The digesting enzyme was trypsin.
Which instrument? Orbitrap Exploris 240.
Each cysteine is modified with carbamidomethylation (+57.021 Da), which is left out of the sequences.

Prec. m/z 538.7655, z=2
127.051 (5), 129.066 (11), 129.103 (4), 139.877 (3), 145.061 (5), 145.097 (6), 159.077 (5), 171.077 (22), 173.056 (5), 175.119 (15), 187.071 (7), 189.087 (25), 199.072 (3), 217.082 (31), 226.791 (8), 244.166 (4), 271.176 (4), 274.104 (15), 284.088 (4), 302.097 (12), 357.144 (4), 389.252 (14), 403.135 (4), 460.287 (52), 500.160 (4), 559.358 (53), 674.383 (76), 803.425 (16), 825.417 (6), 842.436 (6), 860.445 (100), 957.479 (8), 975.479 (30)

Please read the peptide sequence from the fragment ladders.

Converting the precursor at m/z 538.7655 (2+) to neutral mass gives 1075.516 Da.

y ions: C-terminus first, starting mass water plus a proton (19.018):
y1 175.119: +156.101 = R
y3 389.252: +214.133 = a gap consistent with L/I + T
y4 460.287: +71.035 = A
y5 559.358: +99.071 = V
y6 674.383: +115.025 = D
y7 803.425: +129.042 = E
y8 860.445: +57.020 = G
y9 975.479: +115.034 = D
Remaining mass between the last y ion and MH+: 101.04 = T

b ions read from the N-terminal end; the starting point is a proton (1.007):
b2 217.082: +216.075 = a gap consistent with D + T, or E + S
b3 274.104: +57.022 = G

From these steps alone: TDGEDVA<gap 214.133>R.

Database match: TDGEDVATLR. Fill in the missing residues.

214.133 Da is TL, whose residues add up to 214.132.
Its calculated mass is 1075.515 Da, and the precursor gives 1075.516.

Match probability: 0.99
Interpreted peaks:
175.12  y1
389.25  y3
460.29  y4
559.36  y5
674.38  y6
803.43  y7
860.45  y8
975.48  y9
217.08  b2
274.10  b3
271.18  y2-NH3
842.44  y8-H2O
199.07  b2-H2O
500.16  b5-H2O
189.09  a2
145.06  internal DG-CO
159.08  internal GE-CO
173.06  internal DG
187.07  internal GE
284.09  internal DGE-H2O
302.10  internal DGE